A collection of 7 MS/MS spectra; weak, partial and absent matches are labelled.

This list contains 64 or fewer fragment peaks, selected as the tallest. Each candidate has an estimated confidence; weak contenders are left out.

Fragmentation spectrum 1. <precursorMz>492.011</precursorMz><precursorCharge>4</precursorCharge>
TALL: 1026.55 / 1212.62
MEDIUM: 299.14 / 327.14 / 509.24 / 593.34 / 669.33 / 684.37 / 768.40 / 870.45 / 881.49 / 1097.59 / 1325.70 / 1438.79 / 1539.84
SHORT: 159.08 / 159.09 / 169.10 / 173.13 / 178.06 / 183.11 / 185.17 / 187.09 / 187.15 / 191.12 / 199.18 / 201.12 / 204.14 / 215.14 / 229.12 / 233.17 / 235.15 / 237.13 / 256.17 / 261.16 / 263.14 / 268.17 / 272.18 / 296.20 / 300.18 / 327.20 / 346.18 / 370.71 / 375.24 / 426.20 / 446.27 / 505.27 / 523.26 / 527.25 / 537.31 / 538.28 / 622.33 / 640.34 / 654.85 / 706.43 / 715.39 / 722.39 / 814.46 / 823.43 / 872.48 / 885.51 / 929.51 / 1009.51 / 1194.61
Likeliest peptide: YYVTIIDAPGH[+57.0215]RDFIK (prob. 50%); else YYVTIIDAPGHRDFIK[+57.0215] (prob. 20%)
Matched peaks under the best match: 1026.55 y_8, 1212.62 y_10, 1097.59 y_9, 1325.70 y_11, 299.14 a_2, 327.14 b_2, 509.24 b_4-18, 1539.84 y_13, 1438.79 y_12, 622.33 b_5-18, 204.14 y_3(2+), 929.51 y_7, 187.15 internal TI-28, 1194.61 y_10-18, 527.25 b_4, 201.12 internal VT, 169.10 internal AP, 215.14 internal TI, 235.15 internal YV-28, 426.20 b_3, 173.13 internal VT-28, 229.12 internal ID, 233.17 internal FI-28, 640.34 b_5, 872.48 y_6, 505.27 y_4-17, 263.14 internal YV, 261.16 internal FI, 654.85 y_11-17(2+), 183.11 internal VT-18

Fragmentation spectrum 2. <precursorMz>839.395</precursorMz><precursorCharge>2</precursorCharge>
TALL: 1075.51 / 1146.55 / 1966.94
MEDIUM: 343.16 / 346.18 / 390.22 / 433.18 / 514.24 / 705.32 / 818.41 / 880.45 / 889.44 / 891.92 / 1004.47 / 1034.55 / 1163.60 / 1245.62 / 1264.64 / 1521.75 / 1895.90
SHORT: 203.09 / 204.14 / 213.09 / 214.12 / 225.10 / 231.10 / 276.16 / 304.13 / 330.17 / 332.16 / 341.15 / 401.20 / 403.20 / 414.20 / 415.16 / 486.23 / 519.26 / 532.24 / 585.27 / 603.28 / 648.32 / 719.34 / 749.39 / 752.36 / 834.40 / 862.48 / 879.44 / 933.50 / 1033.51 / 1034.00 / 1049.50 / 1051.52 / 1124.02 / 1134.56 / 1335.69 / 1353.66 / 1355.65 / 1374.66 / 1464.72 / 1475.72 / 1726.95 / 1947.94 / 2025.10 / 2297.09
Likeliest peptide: unidentified

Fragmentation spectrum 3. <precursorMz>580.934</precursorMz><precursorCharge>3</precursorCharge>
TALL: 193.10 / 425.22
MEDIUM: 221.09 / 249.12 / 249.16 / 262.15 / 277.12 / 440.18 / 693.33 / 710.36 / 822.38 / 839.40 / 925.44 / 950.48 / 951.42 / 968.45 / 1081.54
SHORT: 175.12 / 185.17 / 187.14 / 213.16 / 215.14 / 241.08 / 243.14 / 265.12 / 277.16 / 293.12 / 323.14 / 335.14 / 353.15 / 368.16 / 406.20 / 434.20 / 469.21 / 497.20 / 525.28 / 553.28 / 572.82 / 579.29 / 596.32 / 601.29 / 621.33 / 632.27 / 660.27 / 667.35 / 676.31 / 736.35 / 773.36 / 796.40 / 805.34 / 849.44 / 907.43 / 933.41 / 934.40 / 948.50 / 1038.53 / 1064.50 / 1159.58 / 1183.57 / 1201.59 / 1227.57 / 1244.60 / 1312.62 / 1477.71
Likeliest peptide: GYFEYIEENK[+43.0058]YSR (prob. 90%)
Organism: Homo sapiens
Matched peaks: 193.10 a_2, 425.22 y_3, 277.12 internal FE, 968.45 y_7, 262.15 y_2, 951.42 y_7-17, 440.18 internal YFE, 710.36 y_5, 839.40 y_6, 221.09 b_2, 249.16 internal YI-28, 249.12 internal FE-28, 693.33 y_5-17, 1081.54 y_8, 822.38 y_6-17, 579.29 y_4-17, 368.16 b_3, 497.20 b_4, 175.12 y_1, 596.32 y_4, 1244.60 y_9, 265.12 internal EY-28, 1064.50 y_8-17, 277.16 internal YI, 293.12 internal EY, 660.27 b_5, 243.14 internal IE, 215.14 internal IE-28, 632.27 a_5, 1227.57 y_9-17, 773.36 b_6

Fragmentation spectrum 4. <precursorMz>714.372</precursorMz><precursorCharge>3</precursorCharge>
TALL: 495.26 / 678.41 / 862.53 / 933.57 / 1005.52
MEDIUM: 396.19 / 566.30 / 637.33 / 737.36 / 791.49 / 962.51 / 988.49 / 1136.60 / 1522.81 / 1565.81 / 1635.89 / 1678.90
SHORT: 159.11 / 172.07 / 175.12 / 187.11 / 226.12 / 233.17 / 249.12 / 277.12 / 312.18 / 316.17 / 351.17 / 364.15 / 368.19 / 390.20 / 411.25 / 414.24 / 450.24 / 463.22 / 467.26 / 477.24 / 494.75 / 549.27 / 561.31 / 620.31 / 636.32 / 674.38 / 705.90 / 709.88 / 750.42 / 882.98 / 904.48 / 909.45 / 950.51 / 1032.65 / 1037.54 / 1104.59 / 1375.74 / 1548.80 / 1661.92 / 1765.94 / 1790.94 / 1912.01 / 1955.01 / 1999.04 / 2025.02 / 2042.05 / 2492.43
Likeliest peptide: VSFELFADKVPK[+43.0058]TAENFR (prob. 90%)
Organism: Homo sapiens
Matched peaks: 1005.52 y_8, 1565.81 y_13, 737.36 y_6, 1136.60 b_10, 988.49 y_8-17, 1678.90 y_14, 316.17 b_3-18, 1955.01 y_16, 1104.59 y_9, 364.15 internal SFE, 494.75 y_8-17(2+), 463.22 b_4, 477.24 internal SFEL, 175.12 y_1, 159.11 a_2, 1037.54 b_9, 2042.05 y_17, 187.11 b_2, 390.20 internal FEL, 1548.80 y_13-17, 2025.02 y_17-17, 904.48 y_15(2+), 414.24 internal ADKV, 709.88 y_12(2+), 1790.94 y_15-17, 909.45 b_8, 636.32 y_5

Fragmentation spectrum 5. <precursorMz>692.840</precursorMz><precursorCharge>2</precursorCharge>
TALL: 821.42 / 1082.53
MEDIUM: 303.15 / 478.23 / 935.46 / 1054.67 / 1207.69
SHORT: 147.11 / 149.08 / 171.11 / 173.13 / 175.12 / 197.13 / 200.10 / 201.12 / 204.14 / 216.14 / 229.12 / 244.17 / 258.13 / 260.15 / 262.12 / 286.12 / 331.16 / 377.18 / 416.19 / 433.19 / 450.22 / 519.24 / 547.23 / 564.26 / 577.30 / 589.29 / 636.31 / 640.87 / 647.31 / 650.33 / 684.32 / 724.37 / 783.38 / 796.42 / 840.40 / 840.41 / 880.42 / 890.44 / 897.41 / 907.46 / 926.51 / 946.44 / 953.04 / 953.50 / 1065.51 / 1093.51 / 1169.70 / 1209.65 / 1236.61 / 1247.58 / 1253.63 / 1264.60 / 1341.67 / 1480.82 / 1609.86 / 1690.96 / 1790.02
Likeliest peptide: MK[+43.0058]FNPFVTSDR (prob. 90%)
Matched peaks: 1082.53 y_9, 821.42 y_7, 935.46 y_8, 303.15 b_2, 478.23 y_4, 175.12 y_1, 286.12 b_2-17, 577.30 y_5, 450.22 b_3, 724.37 y_6, 331.16 b_5(2+), 1236.61 y_10-17, 547.23 b_4-17, 262.12 internal FN, 564.26 b_4, 377.18 y_3, 201.12 internal VT, 890.44 b_7-17, 1065.51 y_9-17, 907.46 b_7, 173.13 internal VT-28, 1253.63 y_10

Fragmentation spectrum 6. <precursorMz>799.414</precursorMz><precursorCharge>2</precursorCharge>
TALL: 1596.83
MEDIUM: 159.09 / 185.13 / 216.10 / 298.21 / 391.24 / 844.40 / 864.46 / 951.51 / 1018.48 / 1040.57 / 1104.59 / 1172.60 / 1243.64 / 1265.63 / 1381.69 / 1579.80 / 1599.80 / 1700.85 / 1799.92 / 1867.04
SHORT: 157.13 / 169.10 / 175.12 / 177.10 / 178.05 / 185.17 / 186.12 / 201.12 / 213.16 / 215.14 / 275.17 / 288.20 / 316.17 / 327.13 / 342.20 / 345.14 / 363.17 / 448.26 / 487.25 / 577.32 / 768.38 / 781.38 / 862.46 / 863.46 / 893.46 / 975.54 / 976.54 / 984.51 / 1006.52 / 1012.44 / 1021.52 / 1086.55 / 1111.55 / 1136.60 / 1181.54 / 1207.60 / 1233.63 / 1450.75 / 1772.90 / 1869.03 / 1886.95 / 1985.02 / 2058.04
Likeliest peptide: FK[+57.0215]EANNFLWPFK (prob. 60%); else [+57.0215]-FKEANNFLWPFK (prob. 15%)
Matched peaks under the best match: 391.24 y_3, 1265.63 y_10, 951.51 y_7, 159.09 imm(W), 1021.52 b_8, 1450.75 y_11, 316.17 b_2-17, 1136.60 y_9, 1207.60 b_9, 577.32 y_4

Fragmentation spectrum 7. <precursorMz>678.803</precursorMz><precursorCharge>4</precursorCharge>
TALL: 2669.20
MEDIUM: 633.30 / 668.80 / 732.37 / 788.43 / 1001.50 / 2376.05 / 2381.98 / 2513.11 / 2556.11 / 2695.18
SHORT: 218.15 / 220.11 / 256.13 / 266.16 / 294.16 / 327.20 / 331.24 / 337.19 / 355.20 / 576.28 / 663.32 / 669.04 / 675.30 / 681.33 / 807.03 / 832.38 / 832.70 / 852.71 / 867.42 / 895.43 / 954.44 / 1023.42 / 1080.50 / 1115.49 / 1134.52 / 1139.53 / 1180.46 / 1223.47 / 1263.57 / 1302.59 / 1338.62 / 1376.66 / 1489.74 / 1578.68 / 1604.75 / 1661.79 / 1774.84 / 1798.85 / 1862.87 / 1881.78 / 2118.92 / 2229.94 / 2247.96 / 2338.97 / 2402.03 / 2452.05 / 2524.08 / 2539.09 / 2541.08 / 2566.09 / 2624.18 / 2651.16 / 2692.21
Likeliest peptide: no confident match

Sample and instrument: Species: Homo sapiens. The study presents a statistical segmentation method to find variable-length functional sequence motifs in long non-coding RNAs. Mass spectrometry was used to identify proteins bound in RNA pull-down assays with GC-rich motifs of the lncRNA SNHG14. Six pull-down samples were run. enzyme=trypsin. The peptides were measured on Orbitrap Exploris 480. Fragment m/z values are singly charged equivalents where a charge could be assigned, and as recorded otherwise.